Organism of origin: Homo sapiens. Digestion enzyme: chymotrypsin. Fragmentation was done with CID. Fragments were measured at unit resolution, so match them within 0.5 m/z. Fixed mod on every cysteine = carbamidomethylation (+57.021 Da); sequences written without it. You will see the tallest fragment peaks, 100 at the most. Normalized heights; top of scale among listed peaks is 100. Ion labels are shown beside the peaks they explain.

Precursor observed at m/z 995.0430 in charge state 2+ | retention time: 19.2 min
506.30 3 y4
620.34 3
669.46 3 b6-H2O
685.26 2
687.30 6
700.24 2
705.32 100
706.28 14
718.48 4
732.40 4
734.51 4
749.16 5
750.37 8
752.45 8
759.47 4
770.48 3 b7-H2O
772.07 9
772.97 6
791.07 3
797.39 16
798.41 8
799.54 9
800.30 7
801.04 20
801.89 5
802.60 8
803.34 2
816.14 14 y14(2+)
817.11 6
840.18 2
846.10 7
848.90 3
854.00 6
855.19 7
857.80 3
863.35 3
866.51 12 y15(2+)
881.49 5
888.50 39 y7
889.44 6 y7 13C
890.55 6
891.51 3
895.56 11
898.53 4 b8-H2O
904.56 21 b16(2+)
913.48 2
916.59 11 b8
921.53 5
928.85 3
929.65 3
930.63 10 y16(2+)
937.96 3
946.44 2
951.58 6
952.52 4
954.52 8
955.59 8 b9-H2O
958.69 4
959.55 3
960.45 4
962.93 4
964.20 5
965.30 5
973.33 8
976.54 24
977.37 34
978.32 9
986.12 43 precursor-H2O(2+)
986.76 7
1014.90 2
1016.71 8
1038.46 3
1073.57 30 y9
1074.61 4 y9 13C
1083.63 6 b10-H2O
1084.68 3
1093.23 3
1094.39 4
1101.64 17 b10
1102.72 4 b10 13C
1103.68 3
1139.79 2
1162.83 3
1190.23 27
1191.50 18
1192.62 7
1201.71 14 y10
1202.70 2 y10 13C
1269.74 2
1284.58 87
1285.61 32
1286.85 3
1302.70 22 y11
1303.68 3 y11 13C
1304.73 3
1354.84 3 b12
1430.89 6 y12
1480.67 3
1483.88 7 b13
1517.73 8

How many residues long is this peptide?
Residue count: 17.

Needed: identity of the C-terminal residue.
Tyrosine, Y.

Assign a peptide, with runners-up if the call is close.
EKTISKTKGQPREPQVY (confidence 0.99)

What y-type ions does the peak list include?
y4, y7, y9, y10, y11, y12, y14, y15 and y16.